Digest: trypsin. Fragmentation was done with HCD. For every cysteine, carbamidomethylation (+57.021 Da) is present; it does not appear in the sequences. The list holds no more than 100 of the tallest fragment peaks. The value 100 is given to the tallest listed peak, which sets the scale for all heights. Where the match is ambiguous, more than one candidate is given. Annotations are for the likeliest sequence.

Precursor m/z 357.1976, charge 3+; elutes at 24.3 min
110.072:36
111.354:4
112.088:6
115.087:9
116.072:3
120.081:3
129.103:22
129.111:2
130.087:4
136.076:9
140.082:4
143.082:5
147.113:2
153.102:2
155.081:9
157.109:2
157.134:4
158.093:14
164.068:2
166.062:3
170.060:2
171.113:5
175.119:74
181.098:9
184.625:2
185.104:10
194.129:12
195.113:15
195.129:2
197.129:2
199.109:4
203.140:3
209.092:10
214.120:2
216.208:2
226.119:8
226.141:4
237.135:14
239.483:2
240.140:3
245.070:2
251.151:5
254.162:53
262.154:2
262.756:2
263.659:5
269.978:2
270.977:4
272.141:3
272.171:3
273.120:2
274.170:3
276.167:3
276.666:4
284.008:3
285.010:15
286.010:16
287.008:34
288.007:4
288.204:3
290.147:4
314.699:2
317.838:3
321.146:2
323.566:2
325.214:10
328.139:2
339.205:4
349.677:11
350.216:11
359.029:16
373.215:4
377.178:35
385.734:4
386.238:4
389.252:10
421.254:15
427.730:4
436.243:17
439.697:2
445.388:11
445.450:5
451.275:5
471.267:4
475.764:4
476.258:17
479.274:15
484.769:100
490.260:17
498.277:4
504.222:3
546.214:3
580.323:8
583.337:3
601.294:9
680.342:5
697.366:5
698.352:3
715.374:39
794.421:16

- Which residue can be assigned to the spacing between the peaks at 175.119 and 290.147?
  For a gap of 115.028, the match is aspartate (D), with residue mass 115.027.

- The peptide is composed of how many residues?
  The peptide has 9 residues.

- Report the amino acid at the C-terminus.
  That is arginine (R).

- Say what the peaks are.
  175.119 (y1 +R), 290.147 (y2 +D), 377.178 (y3 +S), 490.260 (y4 +L), 715.374 (y6 +PQ), 436.243 (y7(2+) +R), 484.769 (y8(2+) +P), 199.109 (b2 +TP), 580.323 (b5 +RPQ), 157.109 (y1-H2O), 158.093 (y1-NH3), 272.141 (y2-H2O), 273.120 (y2-NH3), 601.294 (y5-NH3), 697.366 (y6-H2O), 698.352 (y6-NH3), 349.677 (y6-NH3(2+)), 427.730 (y7-NH3(2+)), 475.764 (y8-H2O(2+)), 476.258 (y8-NH3(2+)), 181.098 (b2-H2O), 171.113 (a2), 226.119 (int PQ), 254.162 (int PR), 339.205 (int PQL), 479.274 (int PRPQ), 112.088 (Imm-R-NH3)

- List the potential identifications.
  TPRPQLSDR 0.99

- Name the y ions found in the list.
  y1, y2, y3, y4, y6, y7 and y8.

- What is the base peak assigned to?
  Ion y8(2+) is the peak at m/z 484.769: the last 8 residues (PRPQLSDR), charge 2+.

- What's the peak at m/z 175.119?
  That peak, m/z 175.119, is y1: the last residue (R), charge 1+.

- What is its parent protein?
  Atypical kinase COQ8B, mitochondrial (COQ8B, Q96D53), residues 70 to 78.